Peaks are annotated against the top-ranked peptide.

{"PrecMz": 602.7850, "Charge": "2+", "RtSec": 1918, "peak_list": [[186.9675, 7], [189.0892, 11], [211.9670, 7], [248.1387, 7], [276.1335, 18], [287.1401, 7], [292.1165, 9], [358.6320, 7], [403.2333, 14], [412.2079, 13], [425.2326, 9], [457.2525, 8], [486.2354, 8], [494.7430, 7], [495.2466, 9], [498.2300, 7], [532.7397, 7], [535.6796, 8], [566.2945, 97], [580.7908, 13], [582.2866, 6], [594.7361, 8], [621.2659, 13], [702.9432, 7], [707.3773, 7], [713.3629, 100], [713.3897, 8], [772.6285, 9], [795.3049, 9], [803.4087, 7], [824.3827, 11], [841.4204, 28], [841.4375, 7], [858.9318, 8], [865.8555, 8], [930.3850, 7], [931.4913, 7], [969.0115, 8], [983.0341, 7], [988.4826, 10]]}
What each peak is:
a2: 189.0892
internal FQ-CO: 248.1387
internal FQ: 276.1335
y3: 403.2333
y6-H2O 2+: 412.2079
y7-NH3 2+: 486.2354
y7 2+: 494.7430
y7 2+ isotope: 495.2466
y4: 566.2945
b5-H2O: 621.2659
y5: 713.3629
y6-NH3: 824.3827
y6: 841.4204
y7: 988.4826
Proposed peptide: ESFQFYDRL
Probability: 99%
Monoisotopic mass: 1203.5560 Da; Backbone bonds with an ion: 5 of 8; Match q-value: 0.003; Protein: General transcription factor 3C polypeptide 1 (Gtf3c1, Q8K284); Order taken from the database: E1-S2, D7-L9

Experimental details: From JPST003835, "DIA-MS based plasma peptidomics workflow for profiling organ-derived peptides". Taxonomy: Mus musculus. The sample: material: plasma; extract: endogenous peptide extract. No digest: the peptides were measured without adding a protease. Run on timsTOF HT.